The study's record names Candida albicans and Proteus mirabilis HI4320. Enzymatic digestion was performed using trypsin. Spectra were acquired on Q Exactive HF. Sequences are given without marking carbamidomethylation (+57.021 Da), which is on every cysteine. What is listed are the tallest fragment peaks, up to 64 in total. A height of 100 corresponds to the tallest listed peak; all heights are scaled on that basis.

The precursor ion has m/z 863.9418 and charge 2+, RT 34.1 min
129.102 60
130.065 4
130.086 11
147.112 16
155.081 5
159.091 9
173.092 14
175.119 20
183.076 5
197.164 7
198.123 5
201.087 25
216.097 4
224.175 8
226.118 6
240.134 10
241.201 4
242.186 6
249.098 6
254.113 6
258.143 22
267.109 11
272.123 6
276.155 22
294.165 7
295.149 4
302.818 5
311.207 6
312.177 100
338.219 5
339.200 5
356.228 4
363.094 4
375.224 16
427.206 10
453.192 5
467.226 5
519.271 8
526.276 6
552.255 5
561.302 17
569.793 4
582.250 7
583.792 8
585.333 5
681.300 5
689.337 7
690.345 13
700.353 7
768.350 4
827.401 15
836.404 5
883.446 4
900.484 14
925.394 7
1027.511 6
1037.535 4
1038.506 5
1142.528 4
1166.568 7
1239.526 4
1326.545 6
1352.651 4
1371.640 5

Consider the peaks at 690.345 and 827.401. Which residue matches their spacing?
Observed 137.056, residue mass 137.059, matched to histidine (H).

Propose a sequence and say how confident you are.
KLNTQDTVHEWVEK (confident)

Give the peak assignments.
147.112 [y1 +K], 276.155 [y2 +E], 375.224 [y3 +V], 561.302 [y4 +W], 690.345 [y5 +E], 827.401 [y6 +H], 1027.511 [y8 +TV], 1371.640 [y11 +TQD], 242.186 [b2 +KL], 356.228 [b3 +N], 585.333 [b5 +TQ], 700.353 [b6 +D], 900.484 [b8 +TV], 1037.535 [b9 +H], 519.271 [b9^2], 1166.568 [b10 +E], 583.792 [b10^2], 1352.651 [b11 +W], 129.102 [y1-H2O], 130.086 [y1-NH3], 258.143 [y2-H2O], 224.175 [b2-H2O], 338.219 [b3-H2O], 339.200 [b3-NH3], 883.446 [b8-NH3], 467.226 [int TVHE], 552.255 [int VHEW], 159.091 [imm. W]

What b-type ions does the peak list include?
b2, b3, b5, b6, b8, b9, b10 and b11.

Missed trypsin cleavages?
1 missed, following K1.